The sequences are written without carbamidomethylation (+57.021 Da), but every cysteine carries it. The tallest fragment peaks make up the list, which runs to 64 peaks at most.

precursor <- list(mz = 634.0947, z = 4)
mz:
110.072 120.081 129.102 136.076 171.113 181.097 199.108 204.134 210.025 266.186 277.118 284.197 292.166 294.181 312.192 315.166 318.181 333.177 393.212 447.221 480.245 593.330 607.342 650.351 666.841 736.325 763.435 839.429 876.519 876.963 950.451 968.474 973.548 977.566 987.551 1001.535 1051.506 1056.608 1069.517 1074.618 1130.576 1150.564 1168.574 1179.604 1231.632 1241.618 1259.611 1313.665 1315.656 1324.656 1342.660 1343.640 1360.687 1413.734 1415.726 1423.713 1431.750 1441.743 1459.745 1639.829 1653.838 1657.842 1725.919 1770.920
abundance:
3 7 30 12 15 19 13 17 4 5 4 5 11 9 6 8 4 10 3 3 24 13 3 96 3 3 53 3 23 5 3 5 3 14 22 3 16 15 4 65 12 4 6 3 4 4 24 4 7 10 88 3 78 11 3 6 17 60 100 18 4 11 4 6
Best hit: YKTTISHGLEE(me)SVPTLLGLFEGK
How sure: favoured, 65%
Runners-up: YKTTISHGLE(me)ESVPTLLGLFEGK - outside chance, 10%
Neutral mass: 2532.350 Da
Annotation (first sequence): 204.134 (y2); 333.177 (y3); 480.245 (y4); 593.330 (y5); 650.351 (y6); 763.435 (y7); 876.519 (y8); 977.566 (y9); 1074.618 (y10); 292.166 (b2); 393.212 (b3); 607.342 (b5); 1001.535 (b9); 1130.576 (b10); 1459.745 (b13); 1657.842 (b15); 1770.920 (b16); 129.102 (y1-H2O); 315.166 (y3-H2O); 1056.608 (y10-H2O); 1342.660 (b12-H2O); 1343.640 (b12-NH3); 1441.743 (b13-H2O); 1639.829 (b15-H2O); 876.963 (b16-H2O^2); 973.548 (a9); 1431.750 (a13); 171.113 (GL internal); 181.097 (PT-H2O internal); 199.108 (PT internal); 277.118 (FE internal); 284.197 (LLG internal); 294.181 (PTL-H2O internal); 312.192 (PTL internal); 318.181 (GLF internal); 447.221 (GLFE internal); 110.072 (imm(H)); 120.081 (imm(F)); 136.076 (imm(Y))

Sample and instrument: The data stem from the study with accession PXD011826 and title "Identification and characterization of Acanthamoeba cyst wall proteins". Species sampled: Acanthamoeba castellanii str. Neff. Cysts bead-beaten, cyst walls purified on Percoll gradient and membrane filtration, reduced, alkylated, trypsin or chymotrypsin digestion; C18 nanoUPLC, 2-40% ACN gradient 40 or 90 min, Q Exactive or Q Exactive HF, data-dependent. Enzymatic digestion was performed using trypsin.